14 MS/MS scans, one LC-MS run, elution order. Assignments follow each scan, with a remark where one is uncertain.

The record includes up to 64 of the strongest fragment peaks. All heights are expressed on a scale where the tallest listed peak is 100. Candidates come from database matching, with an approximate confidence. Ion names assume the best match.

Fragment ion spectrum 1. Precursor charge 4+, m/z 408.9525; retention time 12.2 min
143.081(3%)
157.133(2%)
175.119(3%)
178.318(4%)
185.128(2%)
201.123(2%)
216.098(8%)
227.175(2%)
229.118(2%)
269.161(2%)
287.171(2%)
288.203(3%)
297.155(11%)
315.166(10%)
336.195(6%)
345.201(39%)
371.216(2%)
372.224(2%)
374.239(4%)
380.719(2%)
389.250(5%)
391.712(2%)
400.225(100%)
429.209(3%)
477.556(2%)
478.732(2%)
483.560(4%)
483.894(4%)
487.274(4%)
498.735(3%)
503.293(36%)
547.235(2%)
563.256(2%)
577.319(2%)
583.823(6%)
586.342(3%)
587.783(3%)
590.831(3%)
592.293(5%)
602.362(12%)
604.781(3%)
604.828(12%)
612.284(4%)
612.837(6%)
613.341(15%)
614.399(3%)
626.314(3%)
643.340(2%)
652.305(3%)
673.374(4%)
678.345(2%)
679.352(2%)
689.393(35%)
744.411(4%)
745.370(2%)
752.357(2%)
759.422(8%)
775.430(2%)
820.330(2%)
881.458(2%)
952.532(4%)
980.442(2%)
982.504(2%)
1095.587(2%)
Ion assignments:
483.894 y12(3+)+i
483.560 y12(3+)
652.305 z11(2+)
587.783 z10(2+)
752.357 c13(2+)
478.732 z8(2+)
185.128 b2
157.133 a2
678.345 c6
Peptide call: ALEEAFDKSDKHDK, probability 0.90
Modified residues: none | Observed mass: 1631.781 Da

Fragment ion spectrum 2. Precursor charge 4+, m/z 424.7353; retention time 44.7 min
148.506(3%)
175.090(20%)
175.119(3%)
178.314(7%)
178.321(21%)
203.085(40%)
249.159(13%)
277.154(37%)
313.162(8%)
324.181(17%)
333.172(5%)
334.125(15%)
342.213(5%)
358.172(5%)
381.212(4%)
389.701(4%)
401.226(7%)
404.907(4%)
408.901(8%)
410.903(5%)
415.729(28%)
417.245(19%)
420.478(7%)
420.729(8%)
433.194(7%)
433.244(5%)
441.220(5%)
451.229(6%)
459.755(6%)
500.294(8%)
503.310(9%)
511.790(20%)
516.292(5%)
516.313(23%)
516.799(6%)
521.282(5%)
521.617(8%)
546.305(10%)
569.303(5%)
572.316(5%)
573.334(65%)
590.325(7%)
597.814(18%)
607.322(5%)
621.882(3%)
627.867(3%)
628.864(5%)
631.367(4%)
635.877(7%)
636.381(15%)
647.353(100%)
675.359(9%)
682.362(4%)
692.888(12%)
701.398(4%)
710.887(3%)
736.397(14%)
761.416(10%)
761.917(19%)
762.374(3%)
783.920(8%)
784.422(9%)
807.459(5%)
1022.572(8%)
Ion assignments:
277.154 y2-NH3
511.790 c9(2+)
597.814 c11(2+)
692.888 z12(2+)
761.416 z13(2+)
503.310 z4
675.359 z6
784.422 c14(2+)+i
420.729 prec-NH3(4+)+i
313.162 c3
783.920 c14(2+)
1022.572 c9
420.478 prec-NH3(4+)
516.799 y9(2+)+i
459.755 y8(2+)
516.292 y9(2+)
441.220 c4
628.864 z11(2+)
333.172 b6(2+)
572.316 z10(2+)
569.303 c10(2+)
682.362 c6
627.867 y11-H2O(2+)
Peptide call: SAHQLQLINDGKPFK, probability 0.99
Modified residues: none | Observed mass: 1694.912 Da
Likely also present: AMMVEIR, 2+, precursor 425.22. Ions: y1 175.119, b2 203.085, b3 334.125, y3 417.245, b4 433.194, y4 516.313, y5 647.353

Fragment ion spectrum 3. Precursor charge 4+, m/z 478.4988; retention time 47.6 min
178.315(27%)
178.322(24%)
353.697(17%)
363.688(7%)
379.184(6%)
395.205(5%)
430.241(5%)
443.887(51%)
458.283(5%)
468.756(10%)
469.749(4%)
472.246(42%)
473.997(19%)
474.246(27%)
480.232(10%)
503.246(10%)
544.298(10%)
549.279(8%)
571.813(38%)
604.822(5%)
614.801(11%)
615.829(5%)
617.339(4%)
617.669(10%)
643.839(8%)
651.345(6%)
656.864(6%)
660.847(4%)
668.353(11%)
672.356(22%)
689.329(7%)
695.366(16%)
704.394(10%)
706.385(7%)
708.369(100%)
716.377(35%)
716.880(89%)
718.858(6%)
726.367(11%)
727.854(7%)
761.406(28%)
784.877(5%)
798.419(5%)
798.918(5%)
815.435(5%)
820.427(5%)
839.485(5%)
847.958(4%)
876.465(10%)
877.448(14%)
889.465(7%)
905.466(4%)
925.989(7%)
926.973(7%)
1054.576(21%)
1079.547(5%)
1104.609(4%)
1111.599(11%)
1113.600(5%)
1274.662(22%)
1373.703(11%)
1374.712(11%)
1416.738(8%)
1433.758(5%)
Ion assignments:
474.246 prec-NH3(4+)
473.997 prec-H2O(4+)
877.448 c15(2+)
614.801 y10(2+)
668.353 c11(2+)
549.279 z9(2+)
727.854 z12(2+)
815.435 c7
458.283 c4
1079.547 c9
784.877 z13(2+)
430.241 y4
Peptide call: GLRNELDTYKQYPTGR, probability 0.90
Modified residues: none | Observed mass: 1909.966 Da

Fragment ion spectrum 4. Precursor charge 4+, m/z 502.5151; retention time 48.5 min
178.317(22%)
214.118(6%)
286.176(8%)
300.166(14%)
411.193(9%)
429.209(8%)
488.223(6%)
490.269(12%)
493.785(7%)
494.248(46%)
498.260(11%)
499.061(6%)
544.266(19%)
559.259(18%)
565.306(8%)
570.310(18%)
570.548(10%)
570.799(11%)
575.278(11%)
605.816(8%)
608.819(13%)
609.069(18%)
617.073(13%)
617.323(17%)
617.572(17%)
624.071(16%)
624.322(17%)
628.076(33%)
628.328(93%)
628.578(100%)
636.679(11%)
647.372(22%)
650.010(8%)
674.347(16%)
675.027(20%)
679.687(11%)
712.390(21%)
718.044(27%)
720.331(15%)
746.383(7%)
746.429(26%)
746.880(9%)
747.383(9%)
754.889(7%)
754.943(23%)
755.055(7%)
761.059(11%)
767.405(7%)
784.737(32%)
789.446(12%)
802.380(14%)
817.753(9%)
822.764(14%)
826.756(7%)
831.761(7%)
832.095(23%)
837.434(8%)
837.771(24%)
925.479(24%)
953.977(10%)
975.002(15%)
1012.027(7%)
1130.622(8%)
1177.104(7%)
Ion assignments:
925.479 c16(2+)
617.323 c16(3+)
498.260 prec-NH3(4+)
565.306 y10(2+)
754.889 c13(2+)
767.405 c6
Peptide call: LRTESYQDNLTGLANRR, probability 0.90
Modified residues: none | Observed mass: 2006.031 Da

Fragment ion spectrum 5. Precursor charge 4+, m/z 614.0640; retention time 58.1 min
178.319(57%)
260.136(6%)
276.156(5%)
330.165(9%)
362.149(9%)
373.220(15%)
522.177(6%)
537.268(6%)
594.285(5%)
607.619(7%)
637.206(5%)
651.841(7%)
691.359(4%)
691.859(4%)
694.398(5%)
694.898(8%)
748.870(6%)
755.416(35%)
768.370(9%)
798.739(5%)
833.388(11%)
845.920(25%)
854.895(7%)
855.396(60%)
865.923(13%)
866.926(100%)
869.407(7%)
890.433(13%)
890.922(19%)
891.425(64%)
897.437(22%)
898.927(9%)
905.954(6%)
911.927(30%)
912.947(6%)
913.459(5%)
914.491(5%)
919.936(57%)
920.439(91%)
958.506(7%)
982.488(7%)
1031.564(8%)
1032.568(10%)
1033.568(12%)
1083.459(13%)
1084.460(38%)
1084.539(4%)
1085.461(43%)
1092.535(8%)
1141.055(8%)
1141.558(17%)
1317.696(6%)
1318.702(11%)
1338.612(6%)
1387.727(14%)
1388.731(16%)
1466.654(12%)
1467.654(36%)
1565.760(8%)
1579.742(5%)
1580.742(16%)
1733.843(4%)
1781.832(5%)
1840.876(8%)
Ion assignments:
1141.558 z21(2+)+i
1141.055 z21(2+)
958.506 c9
651.841 c12(2+)
748.870 z13(2+)
537.268 c10(2+)
913.459 y16(2+)
691.859 z12(2+)+i
691.359 z12(2+)
Peptide call: RNAASQALEDTKSDIGWGHQIR, probability 0.60; or something else, probability 0.40
Observed mass: 2452.227 Da

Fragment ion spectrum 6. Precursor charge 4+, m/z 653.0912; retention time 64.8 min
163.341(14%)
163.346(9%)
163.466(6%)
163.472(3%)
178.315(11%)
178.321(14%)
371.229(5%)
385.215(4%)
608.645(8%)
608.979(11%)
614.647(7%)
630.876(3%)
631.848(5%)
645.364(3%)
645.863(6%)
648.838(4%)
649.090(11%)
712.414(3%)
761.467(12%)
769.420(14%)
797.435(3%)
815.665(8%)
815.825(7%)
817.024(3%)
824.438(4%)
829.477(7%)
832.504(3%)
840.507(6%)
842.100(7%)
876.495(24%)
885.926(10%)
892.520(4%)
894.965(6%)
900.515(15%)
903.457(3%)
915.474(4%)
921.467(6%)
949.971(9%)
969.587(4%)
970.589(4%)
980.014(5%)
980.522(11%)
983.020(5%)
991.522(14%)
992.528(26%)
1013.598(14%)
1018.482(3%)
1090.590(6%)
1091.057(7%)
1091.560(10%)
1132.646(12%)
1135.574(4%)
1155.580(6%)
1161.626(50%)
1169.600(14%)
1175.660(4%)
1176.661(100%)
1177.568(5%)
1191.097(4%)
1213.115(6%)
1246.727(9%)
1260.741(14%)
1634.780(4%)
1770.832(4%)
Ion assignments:
1169.600 z22(2+)
649.090 prec-NH3(4+)+i
1091.560 c21(2+)+i
885.926 c17(2+)
949.971 c18(2+)
1091.057 c21(2+)
1155.580 c22(2+)
1213.115 z23(2+)
840.507 z8
983.020 z19(2+)
631.848 y11-H2O(2+)
648.838 prec-NH3(4+)
1191.097 c23(2+)
1770.832 c17
903.457 c9
712.414 z7
1018.482 c10
Peptide call: APSFPESVADGTVATWHKKPGEAVK, probability 0.90
Modified residues: none | Observed mass: 2608.336 Da

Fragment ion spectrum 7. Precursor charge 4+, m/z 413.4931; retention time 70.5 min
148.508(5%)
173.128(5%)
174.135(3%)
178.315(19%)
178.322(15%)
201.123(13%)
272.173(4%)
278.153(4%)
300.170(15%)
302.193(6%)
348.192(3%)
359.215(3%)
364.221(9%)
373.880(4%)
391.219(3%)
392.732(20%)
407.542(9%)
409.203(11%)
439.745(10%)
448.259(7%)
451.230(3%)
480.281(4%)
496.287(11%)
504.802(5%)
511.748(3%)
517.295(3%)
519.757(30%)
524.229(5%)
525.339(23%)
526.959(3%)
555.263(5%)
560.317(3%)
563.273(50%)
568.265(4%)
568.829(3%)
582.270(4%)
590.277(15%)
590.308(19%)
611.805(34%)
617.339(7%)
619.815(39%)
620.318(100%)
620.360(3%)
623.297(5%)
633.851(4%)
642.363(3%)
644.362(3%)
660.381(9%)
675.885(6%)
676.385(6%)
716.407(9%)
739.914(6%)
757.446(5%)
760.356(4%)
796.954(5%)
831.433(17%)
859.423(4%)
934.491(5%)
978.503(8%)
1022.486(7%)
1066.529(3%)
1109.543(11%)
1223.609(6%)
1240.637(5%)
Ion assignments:
496.287 b9(2+)
439.745 b8(2+)
660.381 y5
448.259 c8(2+)
302.193 c2
739.914 z13(2+)
676.385 z12(2+)+i
675.885 z12(2+)
504.802 c9(2+)
757.446 z6
633.851 b11(2+)
373.880 b10(3+)
272.173 y2
568.829 c10(2+)
560.317 b10(2+)
391.219 b7(2+)
644.362 z5
359.215 c3
642.363 c11(2+)
174.135 c1
Peptide call: RQGKPVDPLQFLPR, probability 0.90
Modified residues: none | Observed mass: 1649.943 Da

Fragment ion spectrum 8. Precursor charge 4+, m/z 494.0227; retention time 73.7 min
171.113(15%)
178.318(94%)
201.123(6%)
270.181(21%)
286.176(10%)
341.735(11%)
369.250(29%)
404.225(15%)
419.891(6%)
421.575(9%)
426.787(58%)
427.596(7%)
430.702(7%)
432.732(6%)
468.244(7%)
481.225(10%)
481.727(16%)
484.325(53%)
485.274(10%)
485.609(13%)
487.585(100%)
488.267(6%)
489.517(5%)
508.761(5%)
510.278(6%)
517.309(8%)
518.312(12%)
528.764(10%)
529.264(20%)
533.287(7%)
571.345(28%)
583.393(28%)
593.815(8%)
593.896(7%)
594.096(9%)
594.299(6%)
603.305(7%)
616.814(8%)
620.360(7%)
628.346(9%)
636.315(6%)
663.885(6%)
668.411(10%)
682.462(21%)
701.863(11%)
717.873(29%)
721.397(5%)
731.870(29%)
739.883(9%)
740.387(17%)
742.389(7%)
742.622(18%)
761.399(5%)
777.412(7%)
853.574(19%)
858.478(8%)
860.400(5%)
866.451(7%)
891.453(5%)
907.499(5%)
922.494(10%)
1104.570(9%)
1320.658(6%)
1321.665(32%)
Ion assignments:
571.345 y5
701.863 b12(2+)
286.176 y5(2+)
922.494 c16(2+)
668.411 z6
533.287 c4
468.244 b12(3+)
777.412 c6
603.305 c10(2+)
663.885 y12(2+)
510.278 c8(2+)
636.315 b11-H2O(2+)
721.397 z13(2+)
489.517 prec-H2O(4+)
891.453 c7
Peptide call: RMVEMLNKGETLPVDLK, probability 0.90
Modified residues: none | Observed mass: 1972.062 Da

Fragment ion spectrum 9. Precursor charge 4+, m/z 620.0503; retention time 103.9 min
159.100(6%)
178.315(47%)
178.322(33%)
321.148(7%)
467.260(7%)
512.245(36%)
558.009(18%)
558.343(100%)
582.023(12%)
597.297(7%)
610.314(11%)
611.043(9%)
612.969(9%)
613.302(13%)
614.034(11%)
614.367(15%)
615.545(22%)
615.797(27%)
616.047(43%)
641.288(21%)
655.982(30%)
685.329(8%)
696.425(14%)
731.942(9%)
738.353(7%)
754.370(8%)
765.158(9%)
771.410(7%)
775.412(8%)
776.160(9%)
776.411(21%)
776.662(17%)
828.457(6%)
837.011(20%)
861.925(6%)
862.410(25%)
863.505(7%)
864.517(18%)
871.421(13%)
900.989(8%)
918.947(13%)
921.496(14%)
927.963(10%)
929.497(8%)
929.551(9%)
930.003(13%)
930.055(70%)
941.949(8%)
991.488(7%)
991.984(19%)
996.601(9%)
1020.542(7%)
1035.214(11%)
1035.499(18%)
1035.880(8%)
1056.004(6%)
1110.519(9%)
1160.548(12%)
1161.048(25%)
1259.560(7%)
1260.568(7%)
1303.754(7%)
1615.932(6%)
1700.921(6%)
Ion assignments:
616.047 prec-NH3(4+)+i
512.245 y4
655.982 b17(3+)
615.797 prec-NH3(4+)
1161.048 c20(2+)+i
862.410 b15(2+)
615.545 prec-H2O(4+)
641.288 y5
991.984 c17(2+)
1035.499 c18(2+)
918.947 b16(2+)
613.302 b16(3+)+i
1160.548 c20(2+)
610.314 c10(2+)
612.969 b16(3+)
754.370 y6
738.353 z6
597.297 c5
1260.568 z11+H
321.148 y5(2+)
1259.560 z11
159.100 z1
Peptide call: VDHEVLMQHLFASTDLESSYR, probability 0.90
Modified residues: none | Observed mass: 2476.172 Da

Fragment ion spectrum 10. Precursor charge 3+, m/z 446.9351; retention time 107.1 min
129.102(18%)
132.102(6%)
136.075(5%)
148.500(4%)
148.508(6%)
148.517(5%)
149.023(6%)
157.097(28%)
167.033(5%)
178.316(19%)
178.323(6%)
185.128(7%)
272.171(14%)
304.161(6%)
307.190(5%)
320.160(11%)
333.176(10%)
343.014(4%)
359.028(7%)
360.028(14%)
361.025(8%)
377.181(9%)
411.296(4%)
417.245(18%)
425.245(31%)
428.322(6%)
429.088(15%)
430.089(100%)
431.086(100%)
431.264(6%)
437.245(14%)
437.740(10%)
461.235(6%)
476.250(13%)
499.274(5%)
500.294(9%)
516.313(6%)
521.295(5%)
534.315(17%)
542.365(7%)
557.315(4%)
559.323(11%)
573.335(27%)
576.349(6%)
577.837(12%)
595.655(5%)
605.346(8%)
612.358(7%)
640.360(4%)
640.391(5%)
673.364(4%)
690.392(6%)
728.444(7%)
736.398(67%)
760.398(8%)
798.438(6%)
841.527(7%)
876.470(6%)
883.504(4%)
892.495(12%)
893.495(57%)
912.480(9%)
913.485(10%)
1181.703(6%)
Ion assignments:
534.315 b9(2+)
272.171 y2
577.837 y9(2+)
913.485 z7+H
912.480 z7
605.346 z10(2+)
542.365 c5
841.527 c7
612.358 z5
185.128 b2
728.444 c6
798.438 z6
1181.703 c10
428.322 c4
521.295 y8(2+)
499.274 z4
411.296 b4
Peptide call: LAILNWLKDPR, probability 0.90
Modified residues: none | Observed mass: 1337.783 Da

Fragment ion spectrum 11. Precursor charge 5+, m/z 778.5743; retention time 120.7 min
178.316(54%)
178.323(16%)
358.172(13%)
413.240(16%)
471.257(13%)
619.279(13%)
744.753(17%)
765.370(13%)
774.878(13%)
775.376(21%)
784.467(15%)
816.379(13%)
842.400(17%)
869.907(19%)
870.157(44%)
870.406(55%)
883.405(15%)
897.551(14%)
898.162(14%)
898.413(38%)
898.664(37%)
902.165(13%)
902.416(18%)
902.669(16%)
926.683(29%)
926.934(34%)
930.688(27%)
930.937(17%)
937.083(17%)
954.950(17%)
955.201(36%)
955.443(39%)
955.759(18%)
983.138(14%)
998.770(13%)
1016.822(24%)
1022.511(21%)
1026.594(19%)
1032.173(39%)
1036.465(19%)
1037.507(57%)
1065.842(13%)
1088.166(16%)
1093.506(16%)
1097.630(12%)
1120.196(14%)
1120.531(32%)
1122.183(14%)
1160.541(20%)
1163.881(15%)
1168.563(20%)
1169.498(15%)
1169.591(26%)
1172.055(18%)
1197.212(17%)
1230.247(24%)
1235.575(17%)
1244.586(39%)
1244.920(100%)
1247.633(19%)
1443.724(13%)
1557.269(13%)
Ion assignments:
1244.920 c31(3+)+i
1244.586 c31(3+)
1120.531 c28(3+)+i
1016.822 c26(3+)
1026.594 c9
1172.055 c20(2+)
1197.212 z29(3+)
842.400 z6
937.083 y22(3+)
1088.166 z26(3+)
1093.506 y26(3+)
413.240 b4
784.467 c7
1163.881 c29(3+)
897.551 c8
1120.196 c28(3+)
983.138 c25(3+)
1443.724 c13
1065.842 c27(3+)
816.379 z19(3+)
1097.630 c10
Peptide call: GLLEPTRLEAGC[Carbamidomethyl]EQYDLHQDLQHPETFYMLER, probability 0.90
Modified residues: carbamidomethylation on C12 | Observed mass: 3887.835 Da

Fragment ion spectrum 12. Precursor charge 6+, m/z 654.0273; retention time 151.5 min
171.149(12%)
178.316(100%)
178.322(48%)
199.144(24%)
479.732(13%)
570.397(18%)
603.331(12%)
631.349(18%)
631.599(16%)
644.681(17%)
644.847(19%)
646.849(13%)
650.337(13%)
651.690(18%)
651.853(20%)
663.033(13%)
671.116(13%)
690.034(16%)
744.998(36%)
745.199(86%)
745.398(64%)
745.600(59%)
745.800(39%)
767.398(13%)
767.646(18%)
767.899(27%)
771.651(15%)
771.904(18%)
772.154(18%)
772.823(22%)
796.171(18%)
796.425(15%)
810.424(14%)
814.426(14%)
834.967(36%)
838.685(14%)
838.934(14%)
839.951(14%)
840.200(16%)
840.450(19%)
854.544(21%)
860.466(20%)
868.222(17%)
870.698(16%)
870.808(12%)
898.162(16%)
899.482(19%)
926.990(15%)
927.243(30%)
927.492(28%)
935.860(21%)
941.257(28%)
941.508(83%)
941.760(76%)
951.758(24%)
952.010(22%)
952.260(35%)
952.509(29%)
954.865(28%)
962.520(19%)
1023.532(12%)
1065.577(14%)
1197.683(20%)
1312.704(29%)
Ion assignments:
834.967 c15(2+)
1312.704 c12
954.865 c26(3+)
199.144 b2
935.860 c25(3+)
854.544 c8
860.466 c23(3+)
1197.683 c11
840.450 z15(2+)+i
899.482 c16(2+)
570.397 c5
898.162 c24(3+)
839.951 z15(2+)
171.149 a2
Peptide call: VVLLQNGLDVEDSLREHLPPSLHLLGGLC[Carbamidomethyl]YIGVHR, probability 0.90
Modified residues: carbamidomethylation on C29 | Observed mass: 3918.120 Da

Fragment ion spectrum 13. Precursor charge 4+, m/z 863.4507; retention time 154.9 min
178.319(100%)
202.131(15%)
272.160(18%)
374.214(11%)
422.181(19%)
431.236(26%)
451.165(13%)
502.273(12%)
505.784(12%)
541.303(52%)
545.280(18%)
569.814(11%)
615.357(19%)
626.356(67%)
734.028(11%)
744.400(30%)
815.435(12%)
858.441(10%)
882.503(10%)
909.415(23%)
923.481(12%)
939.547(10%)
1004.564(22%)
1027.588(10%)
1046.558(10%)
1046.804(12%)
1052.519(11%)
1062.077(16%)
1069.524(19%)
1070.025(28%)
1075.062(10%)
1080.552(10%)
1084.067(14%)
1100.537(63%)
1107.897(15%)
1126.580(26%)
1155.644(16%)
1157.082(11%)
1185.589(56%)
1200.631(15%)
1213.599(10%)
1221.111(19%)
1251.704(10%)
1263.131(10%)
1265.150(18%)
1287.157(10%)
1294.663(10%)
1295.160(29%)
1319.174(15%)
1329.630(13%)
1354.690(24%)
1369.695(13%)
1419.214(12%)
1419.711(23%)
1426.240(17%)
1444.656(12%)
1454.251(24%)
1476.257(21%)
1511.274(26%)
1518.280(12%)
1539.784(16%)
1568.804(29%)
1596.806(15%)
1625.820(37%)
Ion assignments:
626.356 b14(2+)
1100.537 y21(2+)
1185.589 y23(2+)
541.303 b12(2+)
1625.820 c33(2+)
744.400 c8
1568.804 c32(2+)
1126.580 z34(3+)
431.236 c5
1511.274 z30(2+)
1454.251 c29(2+)
1354.690 z27(2+)
1419.711 z28(2+)+i
909.415 z17(2+)
1004.564 c21(2+)
1221.111 y24(2+)
615.357 c7
1265.150 c25(2+)
545.280 z6
1062.077 c22(2+)
1155.644 c13
1539.784 z31(2+)
1200.631 c24(2+)
1107.897 c34(3+)
202.131 z2
1319.174 z26(2+)
1596.806 z32(2+)
1329.630 z13
1444.656 z14
505.784 b11(2+)
815.435 c9
1518.280 c31(2+)
1419.214 z28(2+)
923.481 z10
502.273 c6
374.214 c4
734.028 y21(3+)
1157.082 y22(2+)
1052.519 z11
569.814 b13(2+)
882.503 c19(2+)
1251.704 b14
1027.588 c11
Peptide call: GKGNGALEALVAGLPIGVEIMDYNEHAIGAGTNAK, probability 0.99
Modified residues: none | Observed mass: 3449.774 Da

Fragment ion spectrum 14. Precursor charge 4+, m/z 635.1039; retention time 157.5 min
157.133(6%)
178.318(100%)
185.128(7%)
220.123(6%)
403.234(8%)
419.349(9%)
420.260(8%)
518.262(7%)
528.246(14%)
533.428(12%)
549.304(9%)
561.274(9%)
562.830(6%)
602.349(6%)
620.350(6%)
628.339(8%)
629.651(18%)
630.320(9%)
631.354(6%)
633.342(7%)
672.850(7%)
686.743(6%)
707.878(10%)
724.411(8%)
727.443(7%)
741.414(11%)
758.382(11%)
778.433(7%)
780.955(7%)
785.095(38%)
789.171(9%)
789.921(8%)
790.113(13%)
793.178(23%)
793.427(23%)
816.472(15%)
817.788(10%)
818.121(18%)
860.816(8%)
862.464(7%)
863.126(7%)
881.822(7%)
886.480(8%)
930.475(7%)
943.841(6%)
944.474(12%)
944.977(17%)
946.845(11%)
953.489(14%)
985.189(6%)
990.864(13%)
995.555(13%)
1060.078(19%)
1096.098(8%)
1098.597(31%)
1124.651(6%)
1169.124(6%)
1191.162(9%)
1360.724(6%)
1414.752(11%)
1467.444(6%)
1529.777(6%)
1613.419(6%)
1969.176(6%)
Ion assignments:
785.095 y21(3+)
1098.597 c20(2+)
1060.078 z19(2+)
816.472 z15(2+)
995.555 z18(2+)
1414.752 c13
707.878 c13(2+)
549.304 c5
724.411 z13(2+)
420.260 c4
403.234 b4
780.955 z14(2+)
185.128 b2
1529.777 c14
1169.124 z21(2+)
562.830 z10(2+)
1124.651 z10
157.133 a2
Peptide call: ALFAEQMVAIVSHDLKNPLTAIR, probability 0.90
Modified residues: none | Observed mass: 2536.386 Da

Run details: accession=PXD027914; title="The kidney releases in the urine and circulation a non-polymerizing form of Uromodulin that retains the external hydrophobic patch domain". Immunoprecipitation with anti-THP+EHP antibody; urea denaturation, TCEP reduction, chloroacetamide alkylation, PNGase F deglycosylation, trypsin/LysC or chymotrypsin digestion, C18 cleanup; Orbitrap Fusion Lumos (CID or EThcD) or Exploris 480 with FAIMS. Recorded for this sample: organism: Homo sapiens; method: Orbitrap Fusion Lumos, trypsin digest, EThcD. The peptides result from digestion with trypsin. Ions fragmented via EThcD.